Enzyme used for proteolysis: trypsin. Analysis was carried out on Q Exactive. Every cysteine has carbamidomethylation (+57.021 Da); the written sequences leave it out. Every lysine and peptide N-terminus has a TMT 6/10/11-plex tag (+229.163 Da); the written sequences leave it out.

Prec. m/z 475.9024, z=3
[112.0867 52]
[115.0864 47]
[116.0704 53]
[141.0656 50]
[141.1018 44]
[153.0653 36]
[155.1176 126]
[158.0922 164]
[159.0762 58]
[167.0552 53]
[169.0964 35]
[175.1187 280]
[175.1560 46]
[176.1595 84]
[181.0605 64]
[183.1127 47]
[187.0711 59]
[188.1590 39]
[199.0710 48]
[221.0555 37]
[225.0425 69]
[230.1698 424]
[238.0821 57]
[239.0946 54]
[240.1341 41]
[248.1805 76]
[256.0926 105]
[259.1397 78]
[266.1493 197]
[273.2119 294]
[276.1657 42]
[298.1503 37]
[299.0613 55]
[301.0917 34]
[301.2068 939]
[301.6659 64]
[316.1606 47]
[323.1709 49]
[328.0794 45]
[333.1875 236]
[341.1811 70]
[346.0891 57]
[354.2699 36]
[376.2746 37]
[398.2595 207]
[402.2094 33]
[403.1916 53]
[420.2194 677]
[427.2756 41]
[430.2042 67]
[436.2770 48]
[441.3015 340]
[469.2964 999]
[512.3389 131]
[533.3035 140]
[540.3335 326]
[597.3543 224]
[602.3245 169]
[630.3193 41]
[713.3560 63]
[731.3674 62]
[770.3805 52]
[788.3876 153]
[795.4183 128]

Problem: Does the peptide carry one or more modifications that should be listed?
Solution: Yes, it bears phosphorylation on S7.

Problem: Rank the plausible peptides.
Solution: {"APAAGES[Phospho]LSGTR": 0.99}

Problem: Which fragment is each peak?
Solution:
  175.12 y1
  276.17 y2
  333.19 y3
  420.22 y4
  533.30 y5
  301.21 b1
  398.26 b2
  469.30 b3
  540.33 b4
  597.35 b5
  158.09 y1-NH3
  259.14 y2-NH3
  316.16 y3-NH3
  402.21 y4-H2O
  403.19 y4-NH3
  602.32 y6-H3PO4
  301.67 y6-H3PO4^2
  731.37 y7-H3PO4
  788.39 y8-H3PO4
  795.42 b7-H3PO4
  273.21 a1
  441.30 a3
  512.34 a4
  141.07 internal GT-H2O
  141.10 internal PA-CO
  159.08 internal GT
  169.10 internal PA
  187.07 internal GE
  240.13 internal PAA
  112.09 immonium R-NH3
  230.17 whole tag

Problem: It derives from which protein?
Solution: TBC1 domain family member 10A (TBC1D10A, Q9BXI6), residues 12 to 23.